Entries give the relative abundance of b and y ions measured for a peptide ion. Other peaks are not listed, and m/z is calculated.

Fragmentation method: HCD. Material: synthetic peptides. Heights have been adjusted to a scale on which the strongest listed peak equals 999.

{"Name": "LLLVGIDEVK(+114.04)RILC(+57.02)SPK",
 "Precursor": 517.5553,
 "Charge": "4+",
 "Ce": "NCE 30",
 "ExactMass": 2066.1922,
 "Mz": [227.175, 244.166, 331.198, 340.259, 437.252, 491.228, 496.349, 524.624, 543.631, 558.321, 576.654, 604.312, 607.856, 614.349, 672.377, 729.890, 786.432, 814.943, 864.477, 921.019],
 "rel_int": [220, 30, 20, 30, 20, 20, 20, 10, 30, 40, 90, 10, 50, 30, 90, 390, 90, 999, 270, 20],
 "annotation": ["b2", "y2", "y3", "b3", "y7++", "y4", "b5", "y12+++", "y13+++", "y8++", "y14+++", "y5", "y9++", "y15+++", "y10++", "y11++", "y12++", "y13++", "y14++", "y15++"]}

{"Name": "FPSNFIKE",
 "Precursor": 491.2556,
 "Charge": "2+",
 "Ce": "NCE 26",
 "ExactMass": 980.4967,
 "Mz": [148.060, 245.128, 276.155, 332.160, 389.239, 417.721, 446.203, 536.308, 593.272, 650.351, 706.356, 737.383, 834.451],
 "rel_int": [120, 120, 180, 20, 40, 999, 80, 30, 70, 50, 130, 360, 350],
 "annotation": ["y1", "b2", "y2", "b3", "y3", "y7++", "b4", "y4", "b5", "y5", "b6", "y6", "b7"]}

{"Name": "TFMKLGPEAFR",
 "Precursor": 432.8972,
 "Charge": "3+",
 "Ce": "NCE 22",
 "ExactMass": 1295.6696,
 "Mz": [249.123, 310.164, 393.224, 459.264, 522.267, 524.784, 598.318, 619.320, 676.341, 678.364, 789.425, 917.520],
 "rel_int": [120, 30, 30, 130, 20, 999, 240, 40, 120, 20, 180, 20],
 "annotation": ["b2", "y5++", "y3", "y8++", "y4", "y9++", "y10++", "y5", "y6", "b6", "y7", "y8"]}

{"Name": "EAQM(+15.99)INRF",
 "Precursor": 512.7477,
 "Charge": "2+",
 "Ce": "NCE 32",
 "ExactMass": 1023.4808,
 "Mz": [166.086, 322.187, 412.708, 436.230, 549.314, 696.350, 824.408, 859.409],
 "rel_int": [350, 190, 90, 999, 869, 659, 200, 80],
 "annotation": ["y1", "y2", "y6++", "y3", "y4", "y5", "y6", "b7"]}

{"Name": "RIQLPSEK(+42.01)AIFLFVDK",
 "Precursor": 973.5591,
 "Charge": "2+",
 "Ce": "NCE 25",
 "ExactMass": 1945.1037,
 "Mz": [147.113, 262.140, 361.208, 497.788, 508.277, 511.335, 533.306, 589.848, 621.361, 663.382, 719.924, 768.429, 793.459, 824.462, 842.993, 881.513, 900.506, 952.550, 994.568, 1065.605, 1178.689, 1325.758, 1438.842, 1585.910, 1684.979, 1800.005],
 "rel_int": [400, 569, 470, 80, 549, 290, 380, 609, 310, 999, 559, 360, 400, 210, 50, 50, 80, 90, 90, 290, 599, 360, 410, 200, 160, 150],
 "annotation": ["y1", "y2", "y3", "b8++", "y4", "b4", "b9++", "b10++", "y5", "b11++", "b12++", "y6", "b13++", "b7", "b14++", "y7", "b15++", "y8", "b8", "b9", "b10", "b11", "b12", "b13", "b14", "b15"]}

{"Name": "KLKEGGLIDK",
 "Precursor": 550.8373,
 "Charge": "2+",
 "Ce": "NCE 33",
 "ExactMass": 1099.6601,
 "Mz": [147.113, 242.186, 262.140, 370.281, 375.224, 430.248, 477.785, 486.790, 488.308, 499.324, 556.345, 602.351, 613.367, 726.451, 731.393, 839.535, 859.488, 954.562, 972.572],
 "rel_int": [571, 262, 666, 71, 143, 285, 71, 119, 48, 48, 24, 357, 48, 285, 619, 262, 999, 285, 547],
 "annotation": ["y1", "b2", "y2", "b3", "y3", "y8++", "b9++", "y9++", "y4", "b4", "b5", "y6", "b6", "b7", "y7", "b8", "y8", "b9", "y9"]}

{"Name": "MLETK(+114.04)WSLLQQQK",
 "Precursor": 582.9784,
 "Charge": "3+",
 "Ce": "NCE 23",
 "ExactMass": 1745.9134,
 "Mz": [147.113, 245.132, 275.171, 322.690, 374.174, 379.232, 403.230, 422.748, 452.223, 475.222, 495.739, 515.788, 531.289, 552.281, 636.857, 644.373, 687.380, 751.902, 757.457, 808.444, 844.489, 903.439, 990.471, 1030.568, 1103.555],
 "rel_int": [130, 340, 30, 90, 90, 30, 110, 50, 70, 40, 70, 90, 290, 60, 120, 420, 240, 999, 220, 500, 290, 60, 70, 100, 90],
 "annotation": ["y1", "b2", "y2", "y5++", "b3", "y6++", "y3", "y7++", "b6++", "b4", "b7++", "y8++", "y4", "b8++", "y9++", "y5", "y10++", "y11++", "y6", "y12++", "y7", "b6", "b7", "y8", "b8"]}

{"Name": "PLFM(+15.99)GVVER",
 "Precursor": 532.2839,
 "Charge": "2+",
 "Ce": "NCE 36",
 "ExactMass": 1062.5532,
 "Mz": [175.119, 211.144, 304.162, 353.681, 358.213, 403.230, 427.215, 502.298, 505.248, 559.320, 562.269, 661.338, 706.355, 853.424, 966.508],
 "rel_int": [360, 859, 80, 40, 160, 180, 80, 80, 60, 999, 20, 40, 420, 679, 260],
 "annotation": ["y1", "b2", "y2", "y6++", "b3", "y3", "y7++", "y4", "b4", "y5", "b5", "b6", "y6", "y7", "y8"]}

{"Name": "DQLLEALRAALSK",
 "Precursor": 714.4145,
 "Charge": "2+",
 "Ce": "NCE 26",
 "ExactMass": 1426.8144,
 "Mz": [234.145, 244.093, 357.177, 656.901],
 "rel_int": [500, 999, 500, 999],
 "annotation": ["y2", "b2", "b3", "y12++"]}